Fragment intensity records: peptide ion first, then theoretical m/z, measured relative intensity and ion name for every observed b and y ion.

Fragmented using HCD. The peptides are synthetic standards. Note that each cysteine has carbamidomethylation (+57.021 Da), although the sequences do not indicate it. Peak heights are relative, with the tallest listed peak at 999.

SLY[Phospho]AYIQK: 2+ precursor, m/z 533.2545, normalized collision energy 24
147.113 70 y1
201.123 290 b2
275.171 80 y2
388.255 70 y3
444.153 140 b3
489.738 190 y7^2
515.190 80 b4
551.319 80 y4
622.356 190 y5
678.253 80 b5
791.338 40 b6
865.386 999 y6
919.396 20 b7
978.470 10 y7

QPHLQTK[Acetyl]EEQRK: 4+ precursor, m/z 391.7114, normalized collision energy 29
147.113 300 y1
216.140 120 y3^2
238.634 30 b4^2
280.661 130 y4^2
303.214 180 y2
320.842 30 y7^3
363.178 70 b3
430.235 979 y6^2
431.272 420 y3
446.909 190 y10^3
473.244 70 b11^3
476.262 380 b4
479.260 180 y11^3
480.759 899 y7^2
544.788 220 y8^2
560.315 639 y4
601.330 260 y9^2
669.860 130 y10^2
689.358 999 y5
705.368 330 b6
859.463 190 y6
960.511 130 y7

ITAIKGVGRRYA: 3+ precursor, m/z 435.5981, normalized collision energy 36
215.139 50 b2
286.176 10 b3
389.720 90 y7^2
409.219 30 y3
453.767 320 y8^2
510.309 509 y9^2
545.828 699 y10^2
596.352 999 y11^2
622.342 20 y5
778.432 60 y7
906.527 40 y8

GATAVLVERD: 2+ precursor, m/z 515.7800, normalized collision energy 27
129.066 30 b2
230.114 170 b3
290.146 50 y2
301.151 260 b4
365.708 40 y6^2
400.219 200 b5
401.227 30 y7^2
419.188 210 y3
449.261 10 b9^2
451.751 40 y8^2
513.303 70 b6
518.257 519 y4
612.372 10 b7
631.341 999 y5
730.409 549 y6
801.446 190 y7
902.494 60 y8

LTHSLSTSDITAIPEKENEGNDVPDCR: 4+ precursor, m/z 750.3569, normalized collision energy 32
175.119 130 y1
215.139 40 b2
274.118 140 y4^2
335.150 749 y2
352.198 30 b3
439.230 80 b4
450.177 50 y3
471.730 210 b9^2
528.272 40 b10^2
547.229 999 y4
552.314 80 b5
553.574 20 y14^3
578.796 80 b11^2
614.314 60 b12^2
639.346 90 b6
646.298 250 y5
716.810 130 y12^2
740.394 40 b7
761.325 110 y6
827.426 50 b8
829.857 769 y14^2
875.368 70 y7
886.399 140 y15^2
912.473 30 b17^2
921.918 50 y16^2
932.389 120 y8
942.453 450 b9
972.442 90 y17^2
1055.537 130 b10
1156.584 30 b11
1175.475 60 y10
1227.622 140 b12
1304.517 90 y11
1340.706 50 b13
1432.612 30 y12

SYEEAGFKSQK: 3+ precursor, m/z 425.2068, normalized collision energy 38
147.113 500 y1
251.103 176 b2
275.171 147 y2
319.187 88 y5^2
347.698 264 y6^2
362.203 999 y3
383.216 264 y7^2
447.738 29 y8^2
490.298 529 y4
637.367 206 y5
694.388 500 y6
765.425 470 y7
894.468 88 y8

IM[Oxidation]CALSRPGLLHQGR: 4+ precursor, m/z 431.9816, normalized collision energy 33
175.119 300 y1
232.140 160 y2
249.133 220 y4^2
261.127 80 b2
305.675 60 y5^2
360.199 350 y3
362.217 20 y6^2
374.216 30 y10^3
390.727 30 y7^2
411.911 40 y11^3
435.590 70 y12^3
439.254 110 y8^2
473.236 20 b8^2
488.933 110 y13^3
497.258 330 y4
501.747 30 b9^2
537.945 30 y14^3
560.820 460 y10^2
610.342 90 y5
617.362 999 y11^2
652.881 969 y12^2
723.426 40 y6
732.896 300 y13^2
877.500 160 y8
1115.570 20 b10

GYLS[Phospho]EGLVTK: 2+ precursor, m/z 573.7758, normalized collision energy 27
147.113 250 y1
221.092 759 b2
248.160 410 y2
334.176 150 b3
347.229 260 y3
460.313 40 y4
463.733 480 y8^2
517.334 410 y5
545.265 150 y9^2
646.377 240 y6
813.375 999 y7
926.459 310 y8

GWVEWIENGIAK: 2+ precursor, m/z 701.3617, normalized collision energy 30
147.113 80 y1
218.150 120 y2
244.108 999 b2
343.176 190 b3
388.255 80 y4
465.756 20 y8^2
472.219 100 b4
502.298 150 y5
631.341 350 y6
658.298 40 b5
744.425 410 y7
771.382 20 b6
930.504 539 y8
1059.547 639 y9
1158.615 280 y10

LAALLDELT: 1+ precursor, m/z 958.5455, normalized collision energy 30
120.066 20 y1
185.128 310 b2
233.150 40 y2
256.166 999 b3
369.250 699 b4
482.334 120 b5
597.361 140 b6
726.403 280 b7
839.487 30 b8

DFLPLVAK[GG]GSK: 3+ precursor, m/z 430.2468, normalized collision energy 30
147.113 120 y1
234.145 60 y2
263.103 799 b2
291.166 290 y3
302.674 40 y5^2
352.208 30 y6^2
376.187 170 b3
408.751 10 y7^2
457.277 999 y8^2
473.239 150 b4
513.819 120 y9^2
533.304 350 y4
586.324 90 b5
604.341 879 y5
685.392 50 b6
703.410 969 y6
816.494 450 y7
913.547 110 y8

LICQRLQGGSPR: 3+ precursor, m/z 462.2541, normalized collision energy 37
175.119 110 y1
227.175 30 b2
272.172 60 y2
359.204 20 y3
416.225 20 y4
435.749 50 y8^2
473.247 150 y5
499.778 130 y9^2
579.793 999 y10^2
601.305 110 y6
636.336 240 y11^2
714.389 110 y7

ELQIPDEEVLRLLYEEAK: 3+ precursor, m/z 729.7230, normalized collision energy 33
147.113 60 y1
218.150 140 y2
243.134 40 b2
347.193 50 y3
371.193 200 b3
476.235 40 y4
484.277 10 b4
639.298 60 y5
681.885 20 y11^2
746.406 130 y12^2
752.383 20 y6
803.920 50 y13^2
852.446 999 y14^2
865.467 10 y7
908.988 140 y15^2
973.017 30 y16^2
1021.568 20 y8
1134.652 20 y9
1233.720 10 y10
1703.885 20 y14